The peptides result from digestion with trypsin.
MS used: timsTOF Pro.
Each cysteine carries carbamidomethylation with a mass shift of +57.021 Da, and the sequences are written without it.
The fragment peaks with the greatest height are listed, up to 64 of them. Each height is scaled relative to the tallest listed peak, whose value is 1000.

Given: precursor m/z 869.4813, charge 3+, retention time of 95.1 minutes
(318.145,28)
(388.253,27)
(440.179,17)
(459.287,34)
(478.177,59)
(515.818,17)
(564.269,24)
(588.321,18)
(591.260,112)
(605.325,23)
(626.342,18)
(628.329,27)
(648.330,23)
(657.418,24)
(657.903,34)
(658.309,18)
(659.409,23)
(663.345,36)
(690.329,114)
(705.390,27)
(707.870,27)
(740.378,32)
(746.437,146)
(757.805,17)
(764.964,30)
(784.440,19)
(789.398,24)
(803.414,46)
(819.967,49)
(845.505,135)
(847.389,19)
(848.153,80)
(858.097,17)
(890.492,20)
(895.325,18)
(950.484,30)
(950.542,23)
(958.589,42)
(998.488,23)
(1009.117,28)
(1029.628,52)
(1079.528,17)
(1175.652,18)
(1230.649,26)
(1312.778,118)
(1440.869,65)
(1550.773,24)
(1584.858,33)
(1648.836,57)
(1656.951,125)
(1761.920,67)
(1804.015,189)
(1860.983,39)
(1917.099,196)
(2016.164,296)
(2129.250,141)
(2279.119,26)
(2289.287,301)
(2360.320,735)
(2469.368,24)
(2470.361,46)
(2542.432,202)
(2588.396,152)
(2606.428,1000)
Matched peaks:
* 388.253 = y4
* 459.287 = y5
* 659.409 = y7
* 746.437 = y8
* 845.505 = y9
* 958.589 = y10
* 1029.628 = y11
* 1312.778 = y14
* 1440.869 = y15
* 1656.951 = y17
* 1804.015 = y18
* 1917.099 = y19
* 2016.164 = y20
* 2129.250 = y21
* 2289.287 = y22
* 2360.320 = y23
* 318.145 = b3
* 478.177 = b4
* 591.260 = b5
* 690.329 = b6
* 803.414 = b7
* 950.484 = b8
* 1079.528 = b9
* 789.398 = b14^2
* 1648.836 = b15
* 1761.920 = b16
* 1860.983 = b17
* 1230.649 = b24^2
* 819.967 = y17-H2O^2
* 950.542 = y19-NH3^2
* 2606.428 = p
Suggested sequence: M(+15.99)VACIVLFESKPSVALVSSLAGALK
Confidence in the match: confident
Close rivals: none in contention
Modifications: oxidation on M1
Chemical formula: C117H200N28O34S2
Neutral mass: 2605.422 Da
Residues whose order the peaks leave open: M1-V2, P12-V14, S19-L20, G22-L24